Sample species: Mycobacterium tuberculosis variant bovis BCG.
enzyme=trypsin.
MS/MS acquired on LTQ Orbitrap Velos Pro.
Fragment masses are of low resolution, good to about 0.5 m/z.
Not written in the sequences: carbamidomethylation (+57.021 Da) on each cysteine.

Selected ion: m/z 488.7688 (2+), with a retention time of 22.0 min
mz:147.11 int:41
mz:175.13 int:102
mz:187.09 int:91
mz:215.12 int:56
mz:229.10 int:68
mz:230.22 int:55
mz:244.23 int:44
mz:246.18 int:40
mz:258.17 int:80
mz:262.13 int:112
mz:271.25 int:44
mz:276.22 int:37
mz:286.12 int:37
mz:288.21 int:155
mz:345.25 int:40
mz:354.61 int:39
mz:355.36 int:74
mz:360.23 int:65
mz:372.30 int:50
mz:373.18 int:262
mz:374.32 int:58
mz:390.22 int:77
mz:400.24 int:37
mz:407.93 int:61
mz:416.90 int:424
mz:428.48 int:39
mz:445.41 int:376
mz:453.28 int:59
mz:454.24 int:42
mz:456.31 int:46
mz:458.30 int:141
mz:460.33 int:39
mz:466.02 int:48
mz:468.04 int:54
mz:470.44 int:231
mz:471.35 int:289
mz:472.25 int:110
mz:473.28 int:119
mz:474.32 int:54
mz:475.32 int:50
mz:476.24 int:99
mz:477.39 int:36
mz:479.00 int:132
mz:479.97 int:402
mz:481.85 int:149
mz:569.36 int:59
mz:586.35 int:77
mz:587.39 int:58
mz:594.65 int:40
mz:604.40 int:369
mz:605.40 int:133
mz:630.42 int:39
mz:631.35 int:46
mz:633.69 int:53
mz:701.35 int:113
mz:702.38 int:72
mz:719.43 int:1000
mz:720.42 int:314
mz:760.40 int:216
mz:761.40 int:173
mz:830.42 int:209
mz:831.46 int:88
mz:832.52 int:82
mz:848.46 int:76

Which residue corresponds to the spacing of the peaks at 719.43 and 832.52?
The step is 113.09; leucine or isoleucine (L/I) has residue mass 113.08 and matches it.

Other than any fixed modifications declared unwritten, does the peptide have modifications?
No modifications to list.

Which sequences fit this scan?
SGIDLTKDK
Assignment confidence: 99%

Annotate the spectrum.
147.11: y1
262.13: y2
390.22: y3
246.18: y4++
604.40: y5
719.43: y6
360.23: y6++
832.52: y7
416.90: y7++
445.41: y8++
258.17: b3
373.18: b4
830.42: b8
244.23: y2-H2O
372.30: y3-H2O
473.28: y4-H2O
586.35: y5-H2O
701.35: y6-H2O
569.36: b6-H2O
458.30: a5
479.97: precursor-H2O++
374.32: b4 isotope
605.40: y5 isotope
720.42: y6 isotope
831.46: b8 isotope

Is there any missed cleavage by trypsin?
1 left uncut: after K7.